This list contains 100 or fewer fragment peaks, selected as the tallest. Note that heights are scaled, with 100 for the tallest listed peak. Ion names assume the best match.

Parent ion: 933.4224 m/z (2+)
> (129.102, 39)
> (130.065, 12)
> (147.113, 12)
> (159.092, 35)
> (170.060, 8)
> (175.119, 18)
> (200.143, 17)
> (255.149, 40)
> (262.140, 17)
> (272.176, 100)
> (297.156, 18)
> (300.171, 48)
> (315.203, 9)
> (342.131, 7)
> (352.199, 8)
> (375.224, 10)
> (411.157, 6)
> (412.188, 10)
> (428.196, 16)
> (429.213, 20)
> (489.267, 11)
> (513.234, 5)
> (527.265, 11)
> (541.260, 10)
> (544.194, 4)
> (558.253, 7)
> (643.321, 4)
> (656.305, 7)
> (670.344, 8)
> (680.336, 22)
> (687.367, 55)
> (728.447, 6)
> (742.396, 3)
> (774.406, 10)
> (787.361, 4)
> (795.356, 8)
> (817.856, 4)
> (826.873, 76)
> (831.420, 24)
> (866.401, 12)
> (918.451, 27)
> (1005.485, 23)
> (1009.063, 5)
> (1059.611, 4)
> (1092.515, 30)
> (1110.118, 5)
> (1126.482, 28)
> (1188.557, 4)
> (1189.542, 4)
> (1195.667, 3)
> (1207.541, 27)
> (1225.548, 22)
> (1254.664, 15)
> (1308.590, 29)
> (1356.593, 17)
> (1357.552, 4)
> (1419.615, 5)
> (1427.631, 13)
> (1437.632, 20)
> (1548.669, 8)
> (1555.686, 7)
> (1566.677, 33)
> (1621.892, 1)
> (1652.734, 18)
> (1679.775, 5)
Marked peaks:
- y1-18, 129.10
- y1, 147.11
- imm W, 159.09
- y2, 262.14
- a2, 272.18
- b2, 300.17
- y3, 375.22
- b3, 429.21
- y4, 489.27
- int. PTNLD, 541.26
- b4, 558.25
- y6-17, 670.34
- y6, 687.37
- y7, 774.41
- y8, 831.42
- y9, 918.45
- y10, 1005.49
- y11, 1092.52
- y12-18, 1189.54
- y12, 1207.54
- y13, 1308.59
- y14-18, 1419.62
- y14, 1437.63
- y15-18, 1548.67
- y15, 1566.68
Top hit: WLEETDSSSGSPTNLDK, probability 99%
Modified residues: none
Error: -1.3 ppm
Bonds covered: 14 of 16
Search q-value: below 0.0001
Protein: POU domain, class 3, transcription factor 1 (Pou3f1, P21952)
Protein positions: 314-330

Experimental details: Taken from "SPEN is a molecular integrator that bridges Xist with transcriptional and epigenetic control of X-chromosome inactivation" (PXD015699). The sample is from Mus musculus. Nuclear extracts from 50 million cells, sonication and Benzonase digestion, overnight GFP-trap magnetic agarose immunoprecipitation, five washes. Sample details: material: nuclear extract; extract: GFP-trap immunoprecipitate. Digest: trypsin. The instrument was Q Exactive HF-X, and the fragmentation method was HCD.